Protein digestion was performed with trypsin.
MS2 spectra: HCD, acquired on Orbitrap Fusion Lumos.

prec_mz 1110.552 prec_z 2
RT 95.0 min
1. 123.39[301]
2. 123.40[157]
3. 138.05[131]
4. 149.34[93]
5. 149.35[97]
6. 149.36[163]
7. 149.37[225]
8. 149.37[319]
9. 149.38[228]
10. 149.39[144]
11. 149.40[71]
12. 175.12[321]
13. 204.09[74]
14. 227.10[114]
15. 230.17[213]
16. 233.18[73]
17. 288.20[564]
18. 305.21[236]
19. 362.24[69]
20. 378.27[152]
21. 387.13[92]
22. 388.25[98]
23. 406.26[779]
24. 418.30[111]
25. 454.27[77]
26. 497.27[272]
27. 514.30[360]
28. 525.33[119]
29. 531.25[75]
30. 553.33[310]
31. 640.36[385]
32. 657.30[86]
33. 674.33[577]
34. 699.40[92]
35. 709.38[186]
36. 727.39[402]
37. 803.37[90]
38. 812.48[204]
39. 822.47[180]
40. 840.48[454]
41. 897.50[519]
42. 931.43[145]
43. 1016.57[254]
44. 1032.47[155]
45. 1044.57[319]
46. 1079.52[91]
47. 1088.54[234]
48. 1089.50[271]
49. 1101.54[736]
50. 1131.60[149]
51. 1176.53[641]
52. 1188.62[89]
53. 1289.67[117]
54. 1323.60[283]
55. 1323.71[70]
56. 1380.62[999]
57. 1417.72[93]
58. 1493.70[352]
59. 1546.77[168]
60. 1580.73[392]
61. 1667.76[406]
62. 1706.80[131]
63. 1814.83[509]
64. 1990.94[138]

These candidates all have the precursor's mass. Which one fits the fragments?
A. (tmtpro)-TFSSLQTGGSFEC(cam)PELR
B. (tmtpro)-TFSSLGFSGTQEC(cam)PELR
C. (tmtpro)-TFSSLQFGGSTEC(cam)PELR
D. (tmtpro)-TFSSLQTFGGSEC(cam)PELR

B

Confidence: 99%
Fragment ions:
m/z 175.12: y1 +R
m/z 288.20: y2 +L
m/z 514.30: y4 +PE
m/z 674.33: y5 +C(cam)
m/z 803.37: y6 +E
m/z 931.43: y7 +Q
m/z 1032.47: y8 +T
m/z 1089.50: y9 +G
m/z 1176.53: y10 +S
m/z 1323.60: y11 +F
m/z 1380.62: y12 +G
m/z 1493.70: y13 +L
m/z 1580.73: y14 +S
m/z 1667.76: y15 +S
m/z 1814.83: y16 +F
m/z 406.26: b1 +(tmtpro)-T
m/z 553.33: b2 +F
m/z 640.36: b3 +S
m/z 727.39: b4 +S
m/z 840.48: b5 +L
m/z 897.50: b6 +G
m/z 1044.57: b7 +F
m/z 1131.60: b8 +S
m/z 1188.62: b9 +G
m/z 1289.67: b10 +T
m/z 1417.72: b11 +Q
m/z 1546.77: b12 +E
m/z 1706.80: b13 +C(cam)
m/z 497.27: y4-NH3
m/z 657.30: y5-NH3
m/z 709.38: b4-H2O
m/z 822.47: b5-H2O
m/z 378.27: a1
m/z 525.33: a2
m/z 699.40: a4
m/z 812.48: a5
m/z 1016.57: a7
m/z 1101.54: p-H2O^2
m/z 227.10: int PE
m/z 387.13: int EC(cam)P
m/z 305.21: tag ion